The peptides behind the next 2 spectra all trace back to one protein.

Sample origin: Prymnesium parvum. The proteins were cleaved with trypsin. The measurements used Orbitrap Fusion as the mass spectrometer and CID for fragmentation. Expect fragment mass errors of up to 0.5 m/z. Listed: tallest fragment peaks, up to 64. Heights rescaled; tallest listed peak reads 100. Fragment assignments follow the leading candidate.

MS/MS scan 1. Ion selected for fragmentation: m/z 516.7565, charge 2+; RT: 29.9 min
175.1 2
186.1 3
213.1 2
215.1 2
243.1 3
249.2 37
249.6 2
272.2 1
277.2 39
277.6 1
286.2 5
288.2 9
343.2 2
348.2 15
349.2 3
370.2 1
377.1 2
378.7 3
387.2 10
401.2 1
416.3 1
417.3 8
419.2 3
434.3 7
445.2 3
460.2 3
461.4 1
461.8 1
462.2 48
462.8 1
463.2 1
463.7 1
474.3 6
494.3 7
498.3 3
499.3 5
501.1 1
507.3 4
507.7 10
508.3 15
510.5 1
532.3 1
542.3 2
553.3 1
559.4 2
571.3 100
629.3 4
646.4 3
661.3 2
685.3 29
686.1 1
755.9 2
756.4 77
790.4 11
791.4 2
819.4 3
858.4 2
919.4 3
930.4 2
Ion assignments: 175.1 -> y_1, 249.2 -> a_2, 277.2 -> b_2, 286.2 -> y_5²⁺, 343.2 -> y_6²⁺, 348.2 -> b_3, 378.7 -> y_7²⁺, 387.2 -> y_3, 434.3 -> a_4, 445.2 -> b_4-NH3, 460.2 -> y_8²⁺, 462.2 -> b_4, 474.3 -> y_4, 507.7 -> p-H2O²⁺, 542.3 -> b_5-NH3, 559.4 -> b_5, 571.3 -> y_5, 629.3 -> b_6-NH3, 646.4 -> b_6, 685.3 -> y_6, 756.4 -> y_7, 858.4 -> b_8, 919.4 -> y_8
Suggested sequence: LYANPSPDR (99%)

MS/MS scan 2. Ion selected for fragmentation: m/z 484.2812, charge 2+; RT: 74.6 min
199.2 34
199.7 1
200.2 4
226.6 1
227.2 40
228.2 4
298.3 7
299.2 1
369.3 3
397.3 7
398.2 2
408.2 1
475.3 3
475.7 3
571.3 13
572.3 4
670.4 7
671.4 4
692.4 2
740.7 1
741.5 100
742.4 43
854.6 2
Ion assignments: 199.2 -> a_2, 227.2 -> b_2, 298.3 -> b_3, 369.3 -> a_4, 397.3 -> b_4, 398.2 -> b_4 iso1, 408.2 -> y_3, 475.3 -> p-H2O²⁺, 571.3 -> y_4, 572.3 -> y_4 iso1, 670.4 -> y_5, 671.4 -> y_5 iso1, 741.5 -> y_6, 742.4 -> y_6 iso1
Suggested sequence: IIAVYNFK (99%)

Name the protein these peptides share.
AAA domain-containing protein (AB1Y20_020639, A0AB34JVR8).

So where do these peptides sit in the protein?
IIAVYNFK (56-63), LYANPSPDR (304-312).

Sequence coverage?
17/511 residues (3%).